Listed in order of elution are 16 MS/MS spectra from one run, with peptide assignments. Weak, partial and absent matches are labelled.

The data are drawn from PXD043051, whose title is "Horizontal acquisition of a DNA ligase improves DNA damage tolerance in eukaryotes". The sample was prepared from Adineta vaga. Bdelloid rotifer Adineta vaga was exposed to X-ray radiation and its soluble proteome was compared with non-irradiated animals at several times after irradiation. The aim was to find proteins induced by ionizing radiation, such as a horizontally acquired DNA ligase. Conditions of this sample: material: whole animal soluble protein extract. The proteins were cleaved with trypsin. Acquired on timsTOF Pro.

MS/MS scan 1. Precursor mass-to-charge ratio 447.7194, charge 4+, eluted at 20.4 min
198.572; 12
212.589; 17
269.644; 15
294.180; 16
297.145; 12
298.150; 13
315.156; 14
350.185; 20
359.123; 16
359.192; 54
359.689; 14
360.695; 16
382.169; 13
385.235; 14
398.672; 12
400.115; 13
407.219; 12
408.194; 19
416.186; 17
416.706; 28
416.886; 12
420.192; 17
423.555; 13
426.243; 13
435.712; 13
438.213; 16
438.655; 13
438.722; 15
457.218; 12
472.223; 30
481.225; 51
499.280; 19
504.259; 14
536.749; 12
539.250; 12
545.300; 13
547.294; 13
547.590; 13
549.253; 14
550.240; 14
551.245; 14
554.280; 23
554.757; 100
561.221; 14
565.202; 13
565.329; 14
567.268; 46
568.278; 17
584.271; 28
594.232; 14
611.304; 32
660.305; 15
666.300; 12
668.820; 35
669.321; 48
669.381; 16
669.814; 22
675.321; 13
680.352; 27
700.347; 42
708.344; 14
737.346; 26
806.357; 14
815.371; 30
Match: WKHDLFEDNSNR(+14.02)GR
Estimated probability: 75%
Other contenders: WKHDLFEDNSNRGR(+14.02) (confidence 5%)
Precursor neutral mass: 1786.848 Da
Identified fragments for the leading candidate:
- 554.757: y9²⁺
- 359.192: y6²⁺
- 481.225: y8²⁺
- 669.321: y11²⁺ iso1
- 567.268: b4
- 700.347: y6-NH3
- 668.820: y11²⁺
- 611.304: y10²⁺
- 472.223: y8-H2O²⁺
- 815.371: y7-NH3
- 416.706: y7²⁺
- 584.271: b9-H2O²⁺
- 680.352: b5
- 737.346: y12²⁺
- 350.185: y6-H2O²⁺
- 499.280: y4-NH3
- 408.194: y7-NH3²⁺
- 660.305: y11-NH3²⁺
- 549.253: b4-H2O
- 550.240: b4-NH3
- 385.235: y3-NH3

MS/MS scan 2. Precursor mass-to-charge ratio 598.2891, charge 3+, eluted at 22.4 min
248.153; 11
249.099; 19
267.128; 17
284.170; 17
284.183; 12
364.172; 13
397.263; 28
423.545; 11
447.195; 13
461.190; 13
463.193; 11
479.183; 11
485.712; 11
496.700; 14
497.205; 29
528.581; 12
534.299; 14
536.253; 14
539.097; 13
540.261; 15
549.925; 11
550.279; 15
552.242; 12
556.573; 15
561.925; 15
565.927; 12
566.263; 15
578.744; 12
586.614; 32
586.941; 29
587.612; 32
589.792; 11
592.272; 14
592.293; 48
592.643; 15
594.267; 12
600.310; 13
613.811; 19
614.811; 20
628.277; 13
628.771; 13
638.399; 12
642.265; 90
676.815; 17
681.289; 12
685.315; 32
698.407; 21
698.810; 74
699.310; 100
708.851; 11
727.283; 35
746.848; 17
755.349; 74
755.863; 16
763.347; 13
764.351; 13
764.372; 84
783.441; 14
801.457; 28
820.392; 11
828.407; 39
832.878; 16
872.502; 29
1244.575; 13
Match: HQSDVC(+57.02)H(+57.02)AYQILHK
Estimated probability: 90%
Calculated mass: 1791.8475 Da
Precursor neutral mass: 1791.845 Da
Identified fragments:
- 699.310: b11²⁺ iso1
- 642.265: b10²⁺
- 764.372: y12²⁺
- 698.810: b11²⁺
- 755.349: b12²⁺
- 592.293: p-H2O³⁺
- 828.407: y13²⁺
- 727.283: b6
- 872.502: y7
- 801.457: y6
- 397.263: y3
- 613.811: y9²⁺
- 249.099: b2-NH3
- 284.170: y2
- 746.848: b12-NH3²⁺
- 755.863: y12-NH3²⁺
- 496.700: b8²⁺
- 461.190: b7²⁺
- 638.399: y5

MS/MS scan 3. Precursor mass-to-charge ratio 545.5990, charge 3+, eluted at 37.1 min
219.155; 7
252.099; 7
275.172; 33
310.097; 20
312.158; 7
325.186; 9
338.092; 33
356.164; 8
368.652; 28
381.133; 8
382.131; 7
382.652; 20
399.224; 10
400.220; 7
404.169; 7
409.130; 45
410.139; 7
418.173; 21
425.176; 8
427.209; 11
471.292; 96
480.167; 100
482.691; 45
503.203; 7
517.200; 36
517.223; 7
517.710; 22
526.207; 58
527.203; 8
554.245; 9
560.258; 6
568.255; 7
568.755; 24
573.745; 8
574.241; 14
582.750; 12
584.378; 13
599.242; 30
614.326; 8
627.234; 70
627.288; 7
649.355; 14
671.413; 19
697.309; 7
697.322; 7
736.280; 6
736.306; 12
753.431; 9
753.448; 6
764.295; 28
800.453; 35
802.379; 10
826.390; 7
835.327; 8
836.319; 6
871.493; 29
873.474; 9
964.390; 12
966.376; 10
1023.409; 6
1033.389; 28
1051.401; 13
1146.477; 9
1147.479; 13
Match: C(+39.99)GHAAFHAESIPVAGK
Estimated probability: 70%
Precursor neutral mass: 1633.775 Da
Identified fragments:
- 480.167: b5
- 471.292: y5
- 627.234: b6
- 526.207: b10²⁺
- 482.691: b9²⁺
- 409.130: b4
- 517.200: b10-H2O²⁺
- 800.453: y8
- 338.092: b3
- 275.172: y3
- 599.242: a6
- 871.493: y9
- 764.295: b7
- 1033.389: b10-H2O
- 418.173: b8²⁺
- 382.652: b7²⁺
- 310.097: a3
- 671.413: y7
- 649.355: y13²⁺
- 584.378: y6
- 1051.401: b10
- 1147.479: b11-H2O iso1
- 582.750: b11²⁺
- 427.209: internal HAAF
- 1146.477: b11-H2O
- 325.186: internal PVAG
- 573.745: b11-H2O²⁺
- 425.176: internal HAES
- 835.327: b8
- 381.133: a4
- 1023.409: a10

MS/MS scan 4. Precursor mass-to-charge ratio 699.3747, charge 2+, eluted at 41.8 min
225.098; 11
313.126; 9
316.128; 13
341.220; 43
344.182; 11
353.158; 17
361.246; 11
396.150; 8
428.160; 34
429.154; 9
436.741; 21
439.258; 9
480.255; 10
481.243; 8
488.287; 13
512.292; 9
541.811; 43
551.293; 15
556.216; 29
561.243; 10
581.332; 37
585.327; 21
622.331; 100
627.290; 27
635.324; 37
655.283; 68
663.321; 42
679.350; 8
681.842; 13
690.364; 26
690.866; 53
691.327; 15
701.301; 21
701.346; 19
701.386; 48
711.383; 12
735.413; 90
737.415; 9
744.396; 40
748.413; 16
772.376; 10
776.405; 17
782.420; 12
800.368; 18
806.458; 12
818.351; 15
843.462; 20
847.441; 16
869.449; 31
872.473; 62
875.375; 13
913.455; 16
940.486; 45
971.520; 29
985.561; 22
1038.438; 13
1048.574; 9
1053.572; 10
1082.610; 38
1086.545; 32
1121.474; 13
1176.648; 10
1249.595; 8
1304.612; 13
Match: ELTLASAAQHLDK at M+1
Estimated probability: 99%
Calculated mass: 1395.7358 Da
Precursor neutral mass: 1396.735 Da (M+1 peak)
Identified fragments:
- 622.331: y5-H2O
- 690.866: p-NH3²⁺ iso1
- 940.486: y9
- 869.449: y8
- 690.364: p-NH3²⁺
- 782.420: y7
- 711.383: y6
- 344.182: b3
- 1053.572: y10
- 439.258: b4-H2O

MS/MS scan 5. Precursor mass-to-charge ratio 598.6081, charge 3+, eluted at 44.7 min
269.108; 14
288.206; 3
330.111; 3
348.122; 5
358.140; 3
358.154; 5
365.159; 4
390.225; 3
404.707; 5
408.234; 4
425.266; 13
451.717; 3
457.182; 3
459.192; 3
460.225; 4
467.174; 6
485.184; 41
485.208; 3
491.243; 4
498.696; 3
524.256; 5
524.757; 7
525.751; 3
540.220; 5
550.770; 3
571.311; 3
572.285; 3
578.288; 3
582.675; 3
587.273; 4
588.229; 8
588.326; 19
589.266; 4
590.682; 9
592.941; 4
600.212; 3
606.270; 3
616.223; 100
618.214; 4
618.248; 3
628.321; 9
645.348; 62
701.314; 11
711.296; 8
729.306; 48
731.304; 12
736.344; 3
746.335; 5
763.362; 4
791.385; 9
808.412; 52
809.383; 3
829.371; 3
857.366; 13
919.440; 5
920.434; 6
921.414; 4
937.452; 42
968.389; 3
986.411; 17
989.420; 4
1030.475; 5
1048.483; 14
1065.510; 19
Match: unassigned
Precursor neutral mass: 1792.802 Da

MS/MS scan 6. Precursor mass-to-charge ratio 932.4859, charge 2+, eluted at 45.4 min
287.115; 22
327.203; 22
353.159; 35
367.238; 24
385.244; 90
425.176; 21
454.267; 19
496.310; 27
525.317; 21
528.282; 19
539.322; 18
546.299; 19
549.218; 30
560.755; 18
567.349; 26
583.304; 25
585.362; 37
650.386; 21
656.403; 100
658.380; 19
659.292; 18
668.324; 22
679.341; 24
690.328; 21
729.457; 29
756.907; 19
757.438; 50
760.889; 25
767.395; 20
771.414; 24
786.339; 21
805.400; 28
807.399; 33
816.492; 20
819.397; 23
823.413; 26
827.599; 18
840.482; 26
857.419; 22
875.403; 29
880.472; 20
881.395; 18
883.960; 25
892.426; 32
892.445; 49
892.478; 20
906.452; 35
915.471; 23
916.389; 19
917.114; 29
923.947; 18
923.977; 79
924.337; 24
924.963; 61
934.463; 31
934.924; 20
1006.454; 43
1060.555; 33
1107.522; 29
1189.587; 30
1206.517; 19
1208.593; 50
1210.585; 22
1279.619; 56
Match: TVIASLATTNSGATNN(+0.98)ISK
Estimated probability: 40%
Other contenders: TVIASLATTNSGATN(+0.98)NISK (confidence 35%)
Precursor neutral mass: 1862.957 Da
Identified fragments for the leading candidate:
- 656.403: b7
- 385.244: b4
- 923.977: p-NH3²⁺
- 1279.619: y13
- 757.438: b8
- 1208.593: y12
- 892.445: y9
- 585.362: b6
- 729.457: a8
- 1107.522: y11
- 875.403: y9-NH3
- 805.400: y8
- 840.482: b9-H2O
- 567.349: b6-H2O
- 823.413: y17-H2O²⁺
- 367.238: b4-H2O
- 454.267: b5-H2O

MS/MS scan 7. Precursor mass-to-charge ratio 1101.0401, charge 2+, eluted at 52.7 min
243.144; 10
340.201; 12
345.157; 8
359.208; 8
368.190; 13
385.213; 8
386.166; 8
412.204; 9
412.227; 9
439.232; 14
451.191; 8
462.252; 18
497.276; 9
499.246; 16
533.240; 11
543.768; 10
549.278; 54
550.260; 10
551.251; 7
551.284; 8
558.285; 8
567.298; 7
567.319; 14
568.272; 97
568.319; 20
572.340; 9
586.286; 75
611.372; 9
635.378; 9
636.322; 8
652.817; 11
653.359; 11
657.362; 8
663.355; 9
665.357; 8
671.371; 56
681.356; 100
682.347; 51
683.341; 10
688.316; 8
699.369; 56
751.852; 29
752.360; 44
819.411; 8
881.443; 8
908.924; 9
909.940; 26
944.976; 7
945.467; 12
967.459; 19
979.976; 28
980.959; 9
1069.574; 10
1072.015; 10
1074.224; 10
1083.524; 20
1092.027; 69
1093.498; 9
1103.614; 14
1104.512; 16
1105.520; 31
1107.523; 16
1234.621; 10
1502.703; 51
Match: EIAANSIPASE(+14.02)HSTMVSWTR
Estimated probability: 35%
Precursor neutral mass: 2200.066 Da
Identified fragments:
- 681.356: b7-H2O
- 568.272: b6-H2O
- 586.286: b6
- 1092.027: p-H2O²⁺
- 671.371: a7
- 699.369: b7
- 549.278: y4
- 682.347: b7-NH3
- 1502.703: y13
- 752.360: y13²⁺ iso1
- 751.852: y13²⁺
- 979.976: y18²⁺
- 967.459: y8
- 462.252: y3
- 499.246: b5
- 1104.512: y9
- 652.817: b13-NH3²⁺
- 1234.621: b12
- 908.924: y16²⁺
- 385.213: b4
- 558.285: a6

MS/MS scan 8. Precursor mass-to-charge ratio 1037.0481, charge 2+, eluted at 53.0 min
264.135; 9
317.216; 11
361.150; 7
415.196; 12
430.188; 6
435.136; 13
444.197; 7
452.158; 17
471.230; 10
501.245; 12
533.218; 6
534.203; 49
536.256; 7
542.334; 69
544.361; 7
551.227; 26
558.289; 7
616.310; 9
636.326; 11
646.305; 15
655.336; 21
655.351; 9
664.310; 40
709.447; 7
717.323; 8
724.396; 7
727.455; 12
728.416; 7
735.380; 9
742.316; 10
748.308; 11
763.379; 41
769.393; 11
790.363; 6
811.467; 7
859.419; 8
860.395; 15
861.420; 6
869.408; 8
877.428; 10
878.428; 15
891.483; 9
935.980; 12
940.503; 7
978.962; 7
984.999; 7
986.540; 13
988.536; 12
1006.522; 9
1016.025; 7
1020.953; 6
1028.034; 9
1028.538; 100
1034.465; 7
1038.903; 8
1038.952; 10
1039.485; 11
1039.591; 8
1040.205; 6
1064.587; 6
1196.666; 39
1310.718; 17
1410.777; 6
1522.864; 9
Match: unidentified
Precursor neutral mass: 2072.082 Da

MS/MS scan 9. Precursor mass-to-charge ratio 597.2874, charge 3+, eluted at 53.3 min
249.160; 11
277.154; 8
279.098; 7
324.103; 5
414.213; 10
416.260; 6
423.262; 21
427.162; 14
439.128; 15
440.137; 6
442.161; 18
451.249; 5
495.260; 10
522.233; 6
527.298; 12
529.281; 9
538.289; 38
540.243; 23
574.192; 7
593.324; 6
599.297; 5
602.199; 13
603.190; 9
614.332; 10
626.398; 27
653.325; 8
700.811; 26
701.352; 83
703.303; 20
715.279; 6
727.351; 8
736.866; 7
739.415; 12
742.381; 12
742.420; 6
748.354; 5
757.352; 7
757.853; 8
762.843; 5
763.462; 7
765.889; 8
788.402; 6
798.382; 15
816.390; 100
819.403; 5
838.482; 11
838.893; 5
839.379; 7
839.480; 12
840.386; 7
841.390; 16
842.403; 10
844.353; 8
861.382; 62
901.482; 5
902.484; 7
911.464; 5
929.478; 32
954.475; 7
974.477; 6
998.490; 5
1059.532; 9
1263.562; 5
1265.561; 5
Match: not identified
Precursor neutral mass: 1788.840 Da

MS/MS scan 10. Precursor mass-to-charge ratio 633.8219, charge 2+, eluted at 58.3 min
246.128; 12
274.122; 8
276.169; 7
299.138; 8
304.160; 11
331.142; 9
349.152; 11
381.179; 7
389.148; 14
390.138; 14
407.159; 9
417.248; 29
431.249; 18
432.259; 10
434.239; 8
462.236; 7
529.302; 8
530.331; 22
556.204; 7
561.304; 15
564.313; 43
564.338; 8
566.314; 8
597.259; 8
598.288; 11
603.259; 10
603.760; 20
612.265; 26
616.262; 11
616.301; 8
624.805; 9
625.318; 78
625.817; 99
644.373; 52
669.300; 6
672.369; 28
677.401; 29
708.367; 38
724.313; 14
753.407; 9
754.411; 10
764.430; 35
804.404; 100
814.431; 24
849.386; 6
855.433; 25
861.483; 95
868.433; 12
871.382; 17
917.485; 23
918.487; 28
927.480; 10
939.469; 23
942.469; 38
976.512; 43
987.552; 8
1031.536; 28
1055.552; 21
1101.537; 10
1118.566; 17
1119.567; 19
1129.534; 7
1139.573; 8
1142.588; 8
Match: FSNLC(+57.02)NLLER at M+1
Estimated probability: 99%
Calculated mass: 1264.6234 Da
Precursor neutral mass: 1265.629 Da (M+1 peak)
Identified fragments:
- 804.404: y6
- 644.373: y5
- 417.248: y3
- 1031.536: y8
- 918.487: y7 iso1
- 917.485: y7
- 530.331: y4
- 1119.567: y9 iso1
- 1118.566: y9
- 349.152: b3
- 304.160: y2
- 1101.537: y9-NH3
- 624.805: p-NH3²⁺
- 331.142: b3-H2O
- 434.239: a4
- 462.236: b4
- 849.386: b7

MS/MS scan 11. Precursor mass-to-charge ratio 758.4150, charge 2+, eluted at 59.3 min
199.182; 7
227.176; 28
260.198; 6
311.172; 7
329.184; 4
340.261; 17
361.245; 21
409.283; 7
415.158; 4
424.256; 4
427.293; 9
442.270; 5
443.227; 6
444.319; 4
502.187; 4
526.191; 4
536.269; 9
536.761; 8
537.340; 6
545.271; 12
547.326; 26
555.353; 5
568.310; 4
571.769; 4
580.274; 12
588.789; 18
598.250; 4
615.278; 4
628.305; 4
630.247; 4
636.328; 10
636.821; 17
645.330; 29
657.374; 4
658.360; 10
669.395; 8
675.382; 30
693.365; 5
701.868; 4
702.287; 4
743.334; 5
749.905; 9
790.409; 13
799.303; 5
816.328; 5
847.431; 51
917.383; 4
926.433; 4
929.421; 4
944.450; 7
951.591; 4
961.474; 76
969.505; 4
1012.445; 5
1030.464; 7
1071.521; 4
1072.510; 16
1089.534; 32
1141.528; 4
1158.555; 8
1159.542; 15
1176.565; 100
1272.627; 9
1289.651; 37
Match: LIISQNGDRW(+15.99)GLK
Estimated probability: 70%
Precursor neutral mass: 1514.815 Da
Identified fragments:
- 1176.565: y10
- 961.474: y8
- 847.431: y7
- 1289.651: y11
- 1089.534: y9
- 675.382: y5
- 645.330: y11²⁺
- 227.176: b2
- 588.789: y10²⁺
- 340.261: b3
- 636.821: y11-NH3²⁺
- 1072.510: y9-NH3
- 1159.542: y10-NH3
- 790.409: y6
- 545.271: y9²⁺
- 580.274: y10-NH3²⁺
- 636.328: y11-H2O²⁺
- 658.360: y5-NH3
- 536.269: y9-H2O²⁺
- 427.293: b4
- 1272.627: y11-NH3
- 749.905: p-NH3²⁺
- 1158.555: y10-H2O
- 669.395: b6
- 536.761: y9-NH3²⁺
- 199.182: a2
- 409.283: b4-H2O
- 944.450: y8-NH3
- 537.340: b5-H2O
- 260.198: y2
- 555.353: b5
- 693.365: y12-NH3²⁺
- 701.868: y12²⁺
- 1071.521: y9-H2O

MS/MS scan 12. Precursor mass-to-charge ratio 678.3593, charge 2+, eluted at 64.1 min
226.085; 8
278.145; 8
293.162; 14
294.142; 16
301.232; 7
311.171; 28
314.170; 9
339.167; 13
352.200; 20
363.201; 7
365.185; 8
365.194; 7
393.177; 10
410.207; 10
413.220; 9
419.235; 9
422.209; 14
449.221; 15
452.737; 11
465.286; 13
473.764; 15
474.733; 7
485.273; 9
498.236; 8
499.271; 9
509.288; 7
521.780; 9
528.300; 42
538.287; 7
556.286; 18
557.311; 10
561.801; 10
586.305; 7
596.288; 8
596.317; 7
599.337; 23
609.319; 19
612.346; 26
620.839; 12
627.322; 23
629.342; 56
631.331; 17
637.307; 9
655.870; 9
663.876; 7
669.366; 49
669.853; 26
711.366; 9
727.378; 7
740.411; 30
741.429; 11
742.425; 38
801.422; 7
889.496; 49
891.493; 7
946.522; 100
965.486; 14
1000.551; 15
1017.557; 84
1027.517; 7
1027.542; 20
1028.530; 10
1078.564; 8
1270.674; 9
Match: N(-17.03)QIAGFITHLMK
Estimated probability: 40%
Other contenders: NQ(-17.03)IAGFITHLMK (confidence 30%)
Precursor neutral mass: 1354.704 Da
Identified fragments for the leading candidate:
- 946.522: y8
- 1017.557: y9
- 629.342: y5
- 889.496: y7
- 669.366: p-H2O²⁺
- 528.300: y4
- 742.425: y6
- 311.171: a3
- 669.853: p-NH3²⁺
- 352.200: internal ITH
- 473.764: y8²⁺
- 449.221: b5-H2O
- 965.486: b9
- 339.167: b3
- 465.286: internal ITHL
- 620.839: y11-H2O²⁺
- 410.207: b4
- 393.177: b4-NH3
- 557.311: y10-NH3²⁺
- 499.271: internal FITH
- 226.085: b2
- 596.288: b6-H2O
- 1078.564: b10
- 509.288: y9²⁺
- 363.201: y6-NH3²⁺
- 474.733: b9-NH3²⁺
- 727.378: b7

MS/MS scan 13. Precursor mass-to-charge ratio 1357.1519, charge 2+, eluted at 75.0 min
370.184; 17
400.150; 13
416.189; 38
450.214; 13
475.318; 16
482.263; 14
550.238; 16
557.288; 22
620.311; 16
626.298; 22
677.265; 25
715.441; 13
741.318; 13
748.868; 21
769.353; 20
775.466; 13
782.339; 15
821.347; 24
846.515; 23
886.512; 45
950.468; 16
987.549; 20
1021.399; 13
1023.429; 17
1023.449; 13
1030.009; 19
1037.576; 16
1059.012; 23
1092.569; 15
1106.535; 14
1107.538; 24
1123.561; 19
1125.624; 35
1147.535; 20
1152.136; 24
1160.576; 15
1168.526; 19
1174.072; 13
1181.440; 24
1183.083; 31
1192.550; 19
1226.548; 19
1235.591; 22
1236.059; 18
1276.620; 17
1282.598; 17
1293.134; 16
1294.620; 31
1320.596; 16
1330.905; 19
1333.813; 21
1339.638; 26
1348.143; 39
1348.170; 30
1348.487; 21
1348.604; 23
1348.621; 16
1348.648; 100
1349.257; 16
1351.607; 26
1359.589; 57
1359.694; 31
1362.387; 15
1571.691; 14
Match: GAGYTFGQDISETFN(+0.98)HTNGLQLVSR
Estimated probability: 25%
Other contenders: GAGYTFGQDISETFN(+0.98)HTNGIQLVSR (confidence 25%)
Precursor neutral mass: 2712.289 Da
Identified fragments for the leading candidate:
- 886.512: y8
- 1348.143: p-H2O²⁺
- 1183.083: y21²⁺
- 1059.012: y19²⁺
- 987.549: y9
- 1123.561: y20-H2O²⁺
- 1226.548: b12
- 1168.526: b22-NH3²⁺
- 1293.134: y23²⁺
- 1348.621: p-NH3²⁺
- 782.339: b8
- 1571.691: b15-H2O
- 1174.072: y21-H2O²⁺
- 715.441: y6

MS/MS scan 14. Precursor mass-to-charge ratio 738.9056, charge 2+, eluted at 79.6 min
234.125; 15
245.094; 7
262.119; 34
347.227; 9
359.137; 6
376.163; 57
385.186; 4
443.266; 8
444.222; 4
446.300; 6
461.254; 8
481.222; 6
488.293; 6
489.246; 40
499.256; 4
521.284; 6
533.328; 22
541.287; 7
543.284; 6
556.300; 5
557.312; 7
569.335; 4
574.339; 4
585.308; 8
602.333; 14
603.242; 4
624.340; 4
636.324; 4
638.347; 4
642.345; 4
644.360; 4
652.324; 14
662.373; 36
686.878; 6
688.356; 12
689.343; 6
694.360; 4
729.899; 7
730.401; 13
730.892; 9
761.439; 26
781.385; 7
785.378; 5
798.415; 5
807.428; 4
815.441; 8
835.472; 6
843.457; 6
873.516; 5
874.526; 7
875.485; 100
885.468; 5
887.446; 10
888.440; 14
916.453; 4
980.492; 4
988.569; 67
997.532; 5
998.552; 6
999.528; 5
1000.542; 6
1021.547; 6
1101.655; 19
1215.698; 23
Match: NFNLINVESVLSK
Estimated probability: 75%
Precursor neutral mass: 1475.797 Da
Identified fragments:
- 875.485: y8
- 988.569: y9
- 376.163: b3
- 489.246: b4
- 662.373: y6
- 262.119: b2
- 761.439: y7
- 1215.698: y11
- 533.328: y5
- 1101.655: y10
- 234.125: a2
- 602.333: b5
- 730.401: p-NH3²⁺
- 347.227: y3
- 461.254: a4
- 815.441: b7
- 585.308: b5-NH3
- 729.899: p-H2O²⁺
- 245.094: b2-NH3
- 446.300: y4
- 359.137: b3-NH3
- 798.415: b7-NH3
- 574.339: a5
- 644.360: y6-H2O

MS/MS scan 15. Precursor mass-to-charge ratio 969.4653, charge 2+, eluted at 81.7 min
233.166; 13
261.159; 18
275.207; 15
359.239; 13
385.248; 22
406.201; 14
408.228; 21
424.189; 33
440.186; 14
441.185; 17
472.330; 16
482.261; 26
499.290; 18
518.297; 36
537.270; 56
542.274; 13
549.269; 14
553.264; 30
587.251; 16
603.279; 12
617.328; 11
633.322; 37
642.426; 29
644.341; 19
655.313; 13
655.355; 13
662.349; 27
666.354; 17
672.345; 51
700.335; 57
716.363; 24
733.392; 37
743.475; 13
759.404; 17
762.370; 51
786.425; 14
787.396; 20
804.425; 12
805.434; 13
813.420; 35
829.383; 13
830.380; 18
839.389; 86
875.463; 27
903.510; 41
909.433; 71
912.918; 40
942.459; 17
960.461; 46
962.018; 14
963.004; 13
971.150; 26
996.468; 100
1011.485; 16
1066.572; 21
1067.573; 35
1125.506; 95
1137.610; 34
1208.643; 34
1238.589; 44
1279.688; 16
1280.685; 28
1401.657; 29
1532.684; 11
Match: none found
Precursor neutral mass: 1936.916 Da

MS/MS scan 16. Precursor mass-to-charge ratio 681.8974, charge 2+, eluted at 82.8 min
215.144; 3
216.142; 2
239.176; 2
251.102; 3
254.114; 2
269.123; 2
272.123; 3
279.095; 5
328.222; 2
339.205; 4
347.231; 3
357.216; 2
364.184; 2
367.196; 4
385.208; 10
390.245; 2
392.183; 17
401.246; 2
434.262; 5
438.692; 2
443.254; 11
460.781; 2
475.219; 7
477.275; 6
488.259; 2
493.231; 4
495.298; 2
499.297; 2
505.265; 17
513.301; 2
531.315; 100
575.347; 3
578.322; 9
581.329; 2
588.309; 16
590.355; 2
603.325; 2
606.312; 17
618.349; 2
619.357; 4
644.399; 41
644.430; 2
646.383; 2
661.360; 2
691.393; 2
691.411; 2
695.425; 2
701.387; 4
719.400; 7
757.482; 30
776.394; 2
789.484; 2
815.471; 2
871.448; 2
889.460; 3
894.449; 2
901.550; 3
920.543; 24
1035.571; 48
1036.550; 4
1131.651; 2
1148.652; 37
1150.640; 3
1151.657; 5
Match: TIIDYLIP(+15.99)LSAK
Estimated probability: 40%
Precursor neutral mass: 1361.780 Da
Identified fragments:
- 531.315: y5
- 1035.571: y9
- 644.399: y6
- 1148.652: y10
- 757.482: y7
- 920.543: y8
- 392.183: internal IDY
- 505.265: internal IIDY
- 606.312: b5
- 588.309: b5-H2O
- 443.254: b4
- 385.208: internal P(+15.99)LSA
- 578.322: a5
- 719.400: b6
- 279.095: internal DY
- 701.387: b6-H2O
- 251.102: internal DY-CO
- 513.301: y5-H2O
- 460.781: y8²⁺
- 1131.651: y10-NH3
- 328.222: b3
- 401.246: y4-NH3